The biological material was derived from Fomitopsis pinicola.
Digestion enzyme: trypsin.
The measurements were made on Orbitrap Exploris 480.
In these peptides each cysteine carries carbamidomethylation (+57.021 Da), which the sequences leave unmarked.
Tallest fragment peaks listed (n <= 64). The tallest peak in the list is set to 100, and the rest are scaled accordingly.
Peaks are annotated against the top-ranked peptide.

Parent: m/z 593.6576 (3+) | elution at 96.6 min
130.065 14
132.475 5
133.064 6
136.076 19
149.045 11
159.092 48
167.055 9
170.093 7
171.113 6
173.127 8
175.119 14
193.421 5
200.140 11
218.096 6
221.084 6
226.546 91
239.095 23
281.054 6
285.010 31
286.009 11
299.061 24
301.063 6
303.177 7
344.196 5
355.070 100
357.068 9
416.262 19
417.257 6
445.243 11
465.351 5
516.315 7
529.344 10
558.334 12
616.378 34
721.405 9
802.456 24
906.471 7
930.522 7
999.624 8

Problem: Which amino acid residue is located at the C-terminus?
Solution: It is arginine (R).

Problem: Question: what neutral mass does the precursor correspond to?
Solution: First m/z − 1.00728, then × 3: 1777.951 Da.

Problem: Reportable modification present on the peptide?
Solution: No modifications to list.

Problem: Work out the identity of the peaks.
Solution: 175.119 is y(1), 303.177 is y(2), 416.262 is y(3), 529.344 is y(4), 616.378 is y(5), 802.456 is y(6), 930.522 is y(8), 445.243 is b(4), 558.334 is b(5), 721.405 is b(6), 906.471 is b(8), 171.113 is a(2), 344.196 is internal PFV, 136.076 is imm(Y), 159.092 is imm(W)

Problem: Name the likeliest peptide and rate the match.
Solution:
- TPFVIYQGAWSILQR [confident, 99%]